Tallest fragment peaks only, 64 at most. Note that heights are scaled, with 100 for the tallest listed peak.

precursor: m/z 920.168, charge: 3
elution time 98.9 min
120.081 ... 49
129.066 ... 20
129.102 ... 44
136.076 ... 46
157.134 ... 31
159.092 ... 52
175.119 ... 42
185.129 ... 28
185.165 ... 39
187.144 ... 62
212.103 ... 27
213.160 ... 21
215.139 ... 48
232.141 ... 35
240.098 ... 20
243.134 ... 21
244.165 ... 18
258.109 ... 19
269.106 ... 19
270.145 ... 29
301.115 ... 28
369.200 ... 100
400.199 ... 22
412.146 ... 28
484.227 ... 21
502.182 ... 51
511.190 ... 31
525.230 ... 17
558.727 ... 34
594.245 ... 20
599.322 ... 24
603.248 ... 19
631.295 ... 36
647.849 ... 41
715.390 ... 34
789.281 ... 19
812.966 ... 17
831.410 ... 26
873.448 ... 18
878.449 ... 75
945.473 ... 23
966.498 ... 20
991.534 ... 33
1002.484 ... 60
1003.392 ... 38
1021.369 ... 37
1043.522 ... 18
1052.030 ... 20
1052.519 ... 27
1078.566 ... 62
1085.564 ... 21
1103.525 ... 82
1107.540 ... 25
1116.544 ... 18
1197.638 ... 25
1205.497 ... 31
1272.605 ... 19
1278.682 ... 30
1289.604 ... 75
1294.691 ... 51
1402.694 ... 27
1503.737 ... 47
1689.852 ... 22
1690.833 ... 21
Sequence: VIPATIFQNTPNLASLSLYNNQLAR
Confidence: highly likely
Runners-up: n/a
Backbone bonds with an ion: 7 of 24; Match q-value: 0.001; Source protein: Insulin-like growth factor binding protein, acid labile subunit (A0A8C4ISS9); Taxon: Dicentrarchus labrax; Order not fixed by the main ion series: V1-I2, P3-A14, S15-L16, N20-A24
Explained peaks: 175.119 -> y1; 715.390 -> y6; 878.449 -> y7; 991.534 -> y8; 1078.566 -> y9; 1278.682 -> y11; 213.160 -> b2; 185.165 -> a2; 120.081 -> F immonium; 136.076 -> Y immonium

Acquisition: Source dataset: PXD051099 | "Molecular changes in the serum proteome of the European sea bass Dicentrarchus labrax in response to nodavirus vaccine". Derived from Dicentrarchus labrax. Conditions of this sample: material: blood serum. Proteins were proteolysed with trypsin. The instrument in this experiment was Orbitrap Exploris 480.